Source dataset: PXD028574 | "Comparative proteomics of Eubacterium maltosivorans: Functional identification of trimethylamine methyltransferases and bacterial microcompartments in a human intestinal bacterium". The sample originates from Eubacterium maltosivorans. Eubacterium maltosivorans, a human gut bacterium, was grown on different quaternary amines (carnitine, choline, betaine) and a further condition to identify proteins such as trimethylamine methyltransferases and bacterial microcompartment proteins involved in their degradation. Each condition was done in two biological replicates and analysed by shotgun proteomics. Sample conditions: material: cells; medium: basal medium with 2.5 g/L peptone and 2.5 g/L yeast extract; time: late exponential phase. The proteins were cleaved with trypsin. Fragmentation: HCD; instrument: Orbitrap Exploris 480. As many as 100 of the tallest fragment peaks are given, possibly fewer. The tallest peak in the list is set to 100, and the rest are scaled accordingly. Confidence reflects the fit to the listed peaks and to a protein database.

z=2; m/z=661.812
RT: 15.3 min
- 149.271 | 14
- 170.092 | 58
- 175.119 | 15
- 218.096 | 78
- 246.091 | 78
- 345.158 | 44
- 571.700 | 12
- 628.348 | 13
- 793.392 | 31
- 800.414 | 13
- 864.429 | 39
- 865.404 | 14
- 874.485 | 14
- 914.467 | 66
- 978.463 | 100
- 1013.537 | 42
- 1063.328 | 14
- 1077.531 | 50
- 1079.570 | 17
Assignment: NMVNATM[Oxidation]EGLAR
How sure: probable
Chemical formula: C52H91N17O19S2
Share of listed intensity explained: 76%
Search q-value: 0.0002
Taxon: Eubacterium maltosivorans
Neutral mass: 1321.609 Da
Labelled peaks: 978.463: y9 | 246.091: b2 | 218.096: a2 | 914.467: y9-CH4SO | 1077.531: y10 | 345.158: b3 | 1013.537: y10-CH4SO | 864.429: y8 | 793.392: y7 | 175.119: y1